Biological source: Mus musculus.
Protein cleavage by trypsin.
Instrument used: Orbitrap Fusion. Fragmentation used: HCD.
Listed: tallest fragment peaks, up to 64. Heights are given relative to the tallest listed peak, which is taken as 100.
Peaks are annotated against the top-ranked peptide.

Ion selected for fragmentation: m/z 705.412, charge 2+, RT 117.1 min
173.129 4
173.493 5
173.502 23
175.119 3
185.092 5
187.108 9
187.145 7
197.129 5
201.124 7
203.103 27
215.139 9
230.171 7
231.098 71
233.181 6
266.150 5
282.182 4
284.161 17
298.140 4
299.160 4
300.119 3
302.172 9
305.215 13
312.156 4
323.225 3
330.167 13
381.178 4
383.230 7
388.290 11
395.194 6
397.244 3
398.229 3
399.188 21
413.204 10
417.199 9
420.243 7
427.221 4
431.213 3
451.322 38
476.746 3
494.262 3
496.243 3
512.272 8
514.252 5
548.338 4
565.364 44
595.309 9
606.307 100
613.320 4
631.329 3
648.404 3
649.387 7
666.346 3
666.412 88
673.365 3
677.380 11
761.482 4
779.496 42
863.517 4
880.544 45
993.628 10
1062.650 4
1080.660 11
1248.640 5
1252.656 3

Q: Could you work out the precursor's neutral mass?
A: Computed: 1408.809 Da. Method: (m/z − 1.00728) × 2.

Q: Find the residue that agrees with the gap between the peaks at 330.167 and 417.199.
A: A difference of 87.032 is observed; it matches serine (S), residue mass 87.032.

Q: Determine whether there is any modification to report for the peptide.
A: Yes. Modification(s): a TMTpro tag on K10.

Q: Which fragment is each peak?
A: {"666.412": "y3", "231.098": "b2", "880.544": "y5", "565.364": "y2", "779.496": "y4", "451.322": "y1", "203.103": "a2", "399.188": "b4-H2O", "305.215": "whole tag", "330.167": "b3", "1080.660": "y7", "993.628": "y6", "215.139": "internal LT", "187.108": "internal VS", "417.199": "b4", "302.172": "a3", "512.272": "b5-H2O", "201.124": "internal SL", "187.145": "internal LT-CO", "649.387": "y3-NH3", "197.129": "internal LT-H2O", "613.320": "b6-H2O", "863.517": "y5-NH3", "173.129": "internal SL-CO", "1062.650": "y7-H2O", "761.482": "y4-H2O", "548.338": "y2-NH3", "312.156": "b3-H2O", "648.404": "y3-H2O", "631.329": "b6"}

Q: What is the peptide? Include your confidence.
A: TEVSLTLTNK(tmtpro)
P(correct): 99%

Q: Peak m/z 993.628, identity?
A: At m/z 993.628: y6, corresponding to the last 6 residues (LTLTNK), charge 1+.

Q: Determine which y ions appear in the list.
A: y1, y2, y3, y4, y5, y6 and y7.

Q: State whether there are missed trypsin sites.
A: It has none.

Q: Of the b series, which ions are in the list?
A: b2, b3, b4 and b6.